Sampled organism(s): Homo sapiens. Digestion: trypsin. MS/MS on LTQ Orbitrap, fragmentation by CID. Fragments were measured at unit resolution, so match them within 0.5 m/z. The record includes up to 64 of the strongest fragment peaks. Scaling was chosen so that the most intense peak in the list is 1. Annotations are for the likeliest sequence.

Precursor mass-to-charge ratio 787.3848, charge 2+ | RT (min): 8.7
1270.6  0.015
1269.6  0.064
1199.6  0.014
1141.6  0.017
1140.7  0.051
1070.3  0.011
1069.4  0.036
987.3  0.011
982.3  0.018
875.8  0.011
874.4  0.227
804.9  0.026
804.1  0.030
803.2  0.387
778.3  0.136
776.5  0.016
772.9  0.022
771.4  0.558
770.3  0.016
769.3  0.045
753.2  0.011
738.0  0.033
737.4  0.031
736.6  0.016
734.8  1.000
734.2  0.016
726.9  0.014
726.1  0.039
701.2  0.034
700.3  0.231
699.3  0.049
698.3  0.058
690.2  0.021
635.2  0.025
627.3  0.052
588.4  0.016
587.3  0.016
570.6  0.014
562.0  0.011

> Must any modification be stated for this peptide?
Yes, it is modified: a TMT 6/10/11-plex tag on the N-terminus.

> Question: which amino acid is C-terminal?
S, that is, serine.

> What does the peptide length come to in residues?
Its length is 13 residues.

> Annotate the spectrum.
803.2 y8
874.4 y9
700.3 b4
771.4 b5
1069.4 b8
1140.7 b9
1269.6 b10
778.3 parent-H2O²⁺
701.2 b4 13C
804.1 y8 13C
1070.3 b8 13C
1141.6 b9 13C
1270.6 b10 13C

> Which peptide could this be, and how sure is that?
[TMT6plex]-NQDLAPNSAEQAS - 0.99

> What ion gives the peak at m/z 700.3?
That peak, m/z 700.3, is b4: the first 4 residues (NQDL), charge 1+.

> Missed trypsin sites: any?
No site was missed.

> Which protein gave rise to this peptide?
Interleukin enhancer-binding factor 2 (ILF2, Q12905), residues 61 to 73.